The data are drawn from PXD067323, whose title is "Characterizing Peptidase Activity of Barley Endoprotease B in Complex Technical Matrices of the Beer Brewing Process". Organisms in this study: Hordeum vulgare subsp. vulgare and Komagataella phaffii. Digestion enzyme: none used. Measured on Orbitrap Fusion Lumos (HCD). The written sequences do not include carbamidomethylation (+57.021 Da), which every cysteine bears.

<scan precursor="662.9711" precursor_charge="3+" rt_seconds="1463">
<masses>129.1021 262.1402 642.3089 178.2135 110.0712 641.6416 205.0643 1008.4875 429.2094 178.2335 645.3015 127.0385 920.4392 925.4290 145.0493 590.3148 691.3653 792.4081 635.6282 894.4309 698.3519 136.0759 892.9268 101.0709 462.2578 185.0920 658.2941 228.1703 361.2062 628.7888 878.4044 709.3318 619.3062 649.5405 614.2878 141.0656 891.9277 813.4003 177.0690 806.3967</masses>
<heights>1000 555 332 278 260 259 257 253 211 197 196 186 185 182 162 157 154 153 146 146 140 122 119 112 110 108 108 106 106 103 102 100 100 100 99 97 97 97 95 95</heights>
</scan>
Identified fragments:
- 262.14: y2+ +KD
- 361.21: y3+ +V
- 462.26: y4+ +T
- 590.31: y6+ +GA
- 691.37: y7+ +T
- 792.41: y8+ +T
- 1008.49: y10+ +DT
- 619.31: y12++ +TK
- 698.35: y14++ +SA
- 891.93: y18++
- 920.44: y19++ +G
- 205.06: b2+ +M[Oxidation]G
- 141.07: b2-CH4SO+
- 177.07: a2+
- 641.64: precursor-CH4SO+++
Ranked matches:
1. M[Oxidation]GGDNTSATKDTTTGATVKD, confident, 99%
Mods: oxidation on M1 | Formula: C77H131N23O36S | Calculated monoisotopic mass: 1985.8848 Da | Matched intensity: 37% | Bonds covered: 11 of 19 | Order taken from the database: G3-T6, S7-A8, T9-K10, D11-T12, G15-A16, K19-D20